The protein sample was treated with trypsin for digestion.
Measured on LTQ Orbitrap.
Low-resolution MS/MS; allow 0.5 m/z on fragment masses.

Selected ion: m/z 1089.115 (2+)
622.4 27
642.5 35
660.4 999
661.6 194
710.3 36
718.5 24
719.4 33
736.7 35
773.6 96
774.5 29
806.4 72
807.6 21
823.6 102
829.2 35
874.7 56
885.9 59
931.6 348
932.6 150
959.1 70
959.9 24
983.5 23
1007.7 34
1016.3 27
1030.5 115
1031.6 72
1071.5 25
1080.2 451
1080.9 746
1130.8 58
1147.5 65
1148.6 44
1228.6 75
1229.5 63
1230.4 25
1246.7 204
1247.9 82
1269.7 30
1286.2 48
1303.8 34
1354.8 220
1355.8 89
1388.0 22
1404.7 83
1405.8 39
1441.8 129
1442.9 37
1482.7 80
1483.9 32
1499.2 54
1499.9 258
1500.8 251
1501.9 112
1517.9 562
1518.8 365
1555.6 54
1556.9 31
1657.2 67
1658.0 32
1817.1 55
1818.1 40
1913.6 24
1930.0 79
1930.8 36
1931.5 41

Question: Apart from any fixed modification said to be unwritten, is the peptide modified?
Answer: None to report.

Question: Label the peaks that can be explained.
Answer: 660.4 = y6 | 773.6 = y7 | 931.6 = y9 | 1030.5 = y10 | 1354.8 = y13 | 1441.8 = y14 | 829.2 = y16^2+ | 959.1 = y18^2+ | 622.4 = b5 | 823.6 = b7 | 1246.7 = b11 | 1303.8 = b12 | 1404.7 = b13 | 1517.9 = b14 | 1817.1 = b17 | 1930.0 = b18 | 642.5 = y6-H2O | 718.5 = b6-H2O | 719.4 = b6-NH3 | 806.4 = b7-NH3 | 1499.9 = b14-H2O | 1080.2 = p-H2O^2+ | 661.6 = y6 13C | 774.5 = y7 13C | 932.6 = y9 13C | 1031.6 = y10 13C | 1247.9 = b11 13C | 1355.8 = y13 13C | 1405.8 = b13 13C | 1442.9 = y14 13C | 1518.8 = b14 13C | 1818.1 = b17 13C | 1930.8 = b18 13C

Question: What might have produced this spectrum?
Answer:
1. FLFITNSPNIVGTIPTTITK (prob. 0.99)

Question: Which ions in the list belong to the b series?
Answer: b5, b7, b11, b12, b13, b14, b17 and b18.

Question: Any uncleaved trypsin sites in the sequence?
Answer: No missed sites.